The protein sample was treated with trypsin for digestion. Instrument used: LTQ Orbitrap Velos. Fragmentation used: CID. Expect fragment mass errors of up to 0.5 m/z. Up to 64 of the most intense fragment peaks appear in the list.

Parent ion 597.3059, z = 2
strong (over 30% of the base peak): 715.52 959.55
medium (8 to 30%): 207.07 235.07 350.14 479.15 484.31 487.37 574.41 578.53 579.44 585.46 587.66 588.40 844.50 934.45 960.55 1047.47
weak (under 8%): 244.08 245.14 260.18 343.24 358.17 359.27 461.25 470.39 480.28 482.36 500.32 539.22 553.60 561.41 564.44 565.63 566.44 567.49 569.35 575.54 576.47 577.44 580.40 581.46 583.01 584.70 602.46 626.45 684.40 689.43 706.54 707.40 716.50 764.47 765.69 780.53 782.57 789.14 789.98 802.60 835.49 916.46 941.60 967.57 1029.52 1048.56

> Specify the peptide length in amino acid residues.
Number of residues: 10.

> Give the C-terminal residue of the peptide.
Lysine (K)

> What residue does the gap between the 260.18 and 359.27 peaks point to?
Difference 99.09, in line with valine (V) (residue mass 99.07).

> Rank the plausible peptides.
SFDELDQVLK
How sure: almost certain
Close rivals: n/a

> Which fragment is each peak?
260.18: y2, 359.27: y3, 487.37: y4, 602.46: y5, 715.52: y6, 844.50: y7, 959.55: y8, 235.07: b2, 350.14: b3, 479.15: b4, 707.40: b6, 835.49: b7, 934.45: b8, 1047.47: b9, 470.39: y4-NH3, 941.60: y8-H2O, 461.25: b4-H2O, 574.41: b5-H2O, 916.46: b8-H2O, 1029.52: b9-H2O, 207.07: a2, 588.40: p-H2O++, 575.54: b5-H2O iso1, 716.50: y6 iso1, 960.55: y8 iso1, 1048.56: b9 iso1

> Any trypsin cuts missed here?
Zero missed sites.

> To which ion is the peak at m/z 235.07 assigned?
The identity of the m/z 235.07 peak is b2: the first 2 residues (SF), charge 1+.